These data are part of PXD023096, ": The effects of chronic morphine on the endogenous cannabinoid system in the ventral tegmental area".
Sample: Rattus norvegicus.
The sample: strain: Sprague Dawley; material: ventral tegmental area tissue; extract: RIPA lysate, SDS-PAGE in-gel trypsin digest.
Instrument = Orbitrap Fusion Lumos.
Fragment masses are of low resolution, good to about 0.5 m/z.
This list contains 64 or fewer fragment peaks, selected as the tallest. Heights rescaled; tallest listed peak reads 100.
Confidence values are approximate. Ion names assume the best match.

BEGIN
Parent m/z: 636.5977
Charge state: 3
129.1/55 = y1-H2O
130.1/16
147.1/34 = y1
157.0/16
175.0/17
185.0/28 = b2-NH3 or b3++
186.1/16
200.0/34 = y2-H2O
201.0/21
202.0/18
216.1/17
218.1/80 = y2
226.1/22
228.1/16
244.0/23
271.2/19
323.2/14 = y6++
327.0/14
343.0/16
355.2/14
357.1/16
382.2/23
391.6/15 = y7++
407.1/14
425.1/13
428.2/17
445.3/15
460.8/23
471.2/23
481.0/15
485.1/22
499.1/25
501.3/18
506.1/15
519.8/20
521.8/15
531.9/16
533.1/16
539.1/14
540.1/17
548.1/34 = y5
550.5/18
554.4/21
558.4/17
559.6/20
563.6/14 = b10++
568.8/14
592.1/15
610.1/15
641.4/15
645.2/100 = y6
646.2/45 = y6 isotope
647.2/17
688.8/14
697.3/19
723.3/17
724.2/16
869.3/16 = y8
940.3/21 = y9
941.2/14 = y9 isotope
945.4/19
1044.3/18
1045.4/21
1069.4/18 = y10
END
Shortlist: {"SNS(+79.97)QENVEASHPSQDAK": 0.75, "S(+79.97)NSQENVEASHPSQDAK": 0.15, "SNSQENVEAS(+79.97)HPSQDAK": 0.10}
The site of the modification is ambiguous.
Measured neutral mass: 1906.771 Da